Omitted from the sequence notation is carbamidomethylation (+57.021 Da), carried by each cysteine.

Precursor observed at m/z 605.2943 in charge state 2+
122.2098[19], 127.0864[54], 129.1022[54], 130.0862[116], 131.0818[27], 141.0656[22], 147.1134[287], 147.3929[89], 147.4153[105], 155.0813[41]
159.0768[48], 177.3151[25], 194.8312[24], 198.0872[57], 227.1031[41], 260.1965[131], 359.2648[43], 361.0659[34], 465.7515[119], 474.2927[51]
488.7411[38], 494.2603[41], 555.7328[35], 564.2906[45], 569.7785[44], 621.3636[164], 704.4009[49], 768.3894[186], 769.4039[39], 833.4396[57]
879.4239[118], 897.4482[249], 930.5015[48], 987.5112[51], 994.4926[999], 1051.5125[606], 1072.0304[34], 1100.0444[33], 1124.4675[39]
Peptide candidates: {"ASGPEM[Oxidation]FDVIK": "secure"}
PTMs: oxidation on M6
Matched intensity: 83%
Bond coverage: 10 of 10
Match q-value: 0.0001
Measured neutral mass: 1208.574 Da
Order taken from the database: none
Peak labels:
122.2098[19] (none), 127.0864[54] (internal GP-CO), 129.1022[54] (y1-H2O), 130.0862[116] (y1-NH3), 131.0818[27] (a2), 141.0656[22] (b2-H2O), 147.1134[287] (y1), 147.3929[89] (none), 147.4153[105] (none), 155.0813[41] (internal GP)
159.0768[48] (b2), 177.3151[25] (none), 194.8312[24] (none), 198.0872[57] (b3-H2O), 227.1031[41] (internal PE), 260.1965[131] (y2), 359.2648[43] (y3), 361.0659[34] (none), 465.7515[119] (none), 474.2927[51] (y4)
488.7411[38] (y8-H2O++), 494.2603[41] (none), 555.7328[35] (none), 564.2906[45] (none), 569.7785[44] (y10++), 621.3636[164] (y5), 704.4009[49] (y6-CH4SO), 768.3894[186] (y6), 769.4039[39] (none), 833.4396[57] (y7-CH4SO)
879.4239[118] (y7-H2O), 897.4482[249] (y7), 930.5015[48] (none), 987.5112[51] (y9-CH4SO), 994.4926[999] (y8), 1051.5125[606] (y9), 1072.0304[34] (none), 1100.0444[33] (none), 1124.4675[39] (none)

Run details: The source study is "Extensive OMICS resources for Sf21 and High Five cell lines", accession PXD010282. Species in the dataset: Spodoptera frugiperda and Trichoplusia ni. For digestion, trypsin was used. Note that fragments of known charge are reported as if singly charged.